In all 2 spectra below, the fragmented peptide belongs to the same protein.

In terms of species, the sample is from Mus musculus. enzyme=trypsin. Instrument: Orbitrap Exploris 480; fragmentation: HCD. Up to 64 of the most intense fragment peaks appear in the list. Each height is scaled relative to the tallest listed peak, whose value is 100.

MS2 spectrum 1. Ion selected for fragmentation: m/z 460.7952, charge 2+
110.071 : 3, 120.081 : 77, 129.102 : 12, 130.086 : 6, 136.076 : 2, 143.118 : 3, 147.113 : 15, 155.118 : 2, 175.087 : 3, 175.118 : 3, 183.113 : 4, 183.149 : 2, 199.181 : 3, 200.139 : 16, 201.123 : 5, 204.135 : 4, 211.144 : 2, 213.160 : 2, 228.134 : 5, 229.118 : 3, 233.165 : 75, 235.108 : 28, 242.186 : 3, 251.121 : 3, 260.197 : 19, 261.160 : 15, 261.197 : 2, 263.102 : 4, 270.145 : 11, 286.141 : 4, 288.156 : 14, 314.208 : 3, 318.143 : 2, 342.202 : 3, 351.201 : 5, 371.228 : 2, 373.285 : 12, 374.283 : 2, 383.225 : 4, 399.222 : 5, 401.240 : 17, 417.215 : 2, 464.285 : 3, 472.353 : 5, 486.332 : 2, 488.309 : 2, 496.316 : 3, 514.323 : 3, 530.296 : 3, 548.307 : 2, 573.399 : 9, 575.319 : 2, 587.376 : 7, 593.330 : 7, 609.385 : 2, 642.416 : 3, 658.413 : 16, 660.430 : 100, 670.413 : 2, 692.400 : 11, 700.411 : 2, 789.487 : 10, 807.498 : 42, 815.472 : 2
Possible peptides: {"LFSTVLLK": 0.99}
Explained peaks: 147.113 [y1 +K] | 260.197 [y2 +L] | 373.285 [y3 +L] | 472.353 [y4 +V] | 573.399 [y5 +T] | 660.430 [y6 +S] | 807.498 [y7 +F] | 261.160 [b2 +LF] | 548.307 [b5 +STV] | 129.102 [y1-H2O] | 130.086 [y1-NH3] | 242.186 [y2-H2O] | 642.416 [y6-H2O] | 789.487 [y7-H2O] | 530.296 [b5-H2O] | 233.165 [a2] | 183.113 [int TV-H2O] | 201.123 [int TV] | 213.160 [int VL] | 235.108 [int FS] | 270.145 [int STV-H2O] | 288.156 [int STV] | 314.208 [int TVL] | 401.240 [int STVL] | 120.081 [imm. F]

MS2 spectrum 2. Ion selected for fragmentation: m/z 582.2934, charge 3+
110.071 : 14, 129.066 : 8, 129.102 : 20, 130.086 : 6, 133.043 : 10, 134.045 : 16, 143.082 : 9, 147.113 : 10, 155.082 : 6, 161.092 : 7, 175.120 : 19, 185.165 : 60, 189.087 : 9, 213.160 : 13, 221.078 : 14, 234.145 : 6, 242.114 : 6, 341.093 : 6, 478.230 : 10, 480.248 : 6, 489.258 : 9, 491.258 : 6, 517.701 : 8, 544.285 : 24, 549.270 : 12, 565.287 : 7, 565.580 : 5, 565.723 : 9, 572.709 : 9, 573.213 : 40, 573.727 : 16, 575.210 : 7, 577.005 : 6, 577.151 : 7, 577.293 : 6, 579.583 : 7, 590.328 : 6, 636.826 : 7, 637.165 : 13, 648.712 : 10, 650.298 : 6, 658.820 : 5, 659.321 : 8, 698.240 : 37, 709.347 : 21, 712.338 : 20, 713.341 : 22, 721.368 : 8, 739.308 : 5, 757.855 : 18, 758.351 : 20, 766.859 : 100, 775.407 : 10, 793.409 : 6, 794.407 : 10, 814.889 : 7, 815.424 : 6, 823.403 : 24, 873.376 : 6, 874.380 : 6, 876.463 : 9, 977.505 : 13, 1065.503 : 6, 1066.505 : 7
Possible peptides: {"VIDTNDHRPQFSTSK": 0.99}
Explained peaks: 147.113 [y1 +K] | 234.145 [y2 +S] | 794.407 [y7] | 544.285 [y9(2+) +HR] | 658.820 [y11(2+) +ND] | 709.347 [y12(2+) +T] | 766.859 [y13(2+) +D] | 823.403 [y14(2+) +I] | 549.270 [y14(3+)] | 213.160 [b2 +VI] | 129.102 [y1-H2O] | 130.086 [y1-NH3] | 757.855 [y13-H2O(2+)] | 758.351 [y13-NH3(2+)] | 814.889 [y14-NH3(2+)] | 185.165 [a2] | 161.092 [int ST-CO] | 189.087 [int ST] | 110.071 [imm. H] | 659.321 [y11(2+) M+1]

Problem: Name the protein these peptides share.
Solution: FAT atypical cadherin 1 (Fat1, A0A1L1SQU7).